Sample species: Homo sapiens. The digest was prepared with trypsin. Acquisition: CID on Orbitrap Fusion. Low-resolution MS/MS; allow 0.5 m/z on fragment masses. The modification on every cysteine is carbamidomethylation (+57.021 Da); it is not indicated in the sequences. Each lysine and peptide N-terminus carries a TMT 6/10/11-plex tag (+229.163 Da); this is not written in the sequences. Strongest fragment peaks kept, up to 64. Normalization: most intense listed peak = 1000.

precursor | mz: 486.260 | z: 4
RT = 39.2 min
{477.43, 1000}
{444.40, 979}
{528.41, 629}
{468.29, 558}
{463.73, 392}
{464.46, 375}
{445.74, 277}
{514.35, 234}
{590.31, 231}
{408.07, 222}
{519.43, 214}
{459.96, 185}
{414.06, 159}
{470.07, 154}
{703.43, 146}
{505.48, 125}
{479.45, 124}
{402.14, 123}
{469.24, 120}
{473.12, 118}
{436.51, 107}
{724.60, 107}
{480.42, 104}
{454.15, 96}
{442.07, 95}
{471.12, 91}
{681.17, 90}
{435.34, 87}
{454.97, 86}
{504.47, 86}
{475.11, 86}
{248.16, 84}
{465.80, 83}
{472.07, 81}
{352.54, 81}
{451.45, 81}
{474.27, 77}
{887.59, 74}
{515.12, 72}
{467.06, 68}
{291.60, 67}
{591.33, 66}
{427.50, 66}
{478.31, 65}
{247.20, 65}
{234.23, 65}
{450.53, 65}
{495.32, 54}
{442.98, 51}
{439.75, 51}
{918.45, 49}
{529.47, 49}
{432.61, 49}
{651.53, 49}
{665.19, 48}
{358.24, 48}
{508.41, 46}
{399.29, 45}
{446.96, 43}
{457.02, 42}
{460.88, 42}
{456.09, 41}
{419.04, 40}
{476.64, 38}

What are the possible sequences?
QHSAQHHPSITSLNR
Match confidence: almost certain, 99%
Other candidates: none found

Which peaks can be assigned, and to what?
b2(2+) 248.16, y6(2+) or b7(3+) 352.54, b1 358.24, y3 402.14, b9(3+) 414.06, y8-H2O(2+) 435.34, y8(2+) 444.40, b6(2+) 459.96, b2 495.32, b12(3+) 514.35, b7-H2O(2+) 519.43, b7(2+) 528.41, y5 590.31, y5 isotope 591.33, y12(2+) 681.17, y6 703.43, y13(2+) 724.60, y8 887.59, b6 918.45

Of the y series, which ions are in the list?
y3, y5, y6, y8, y12 and y13.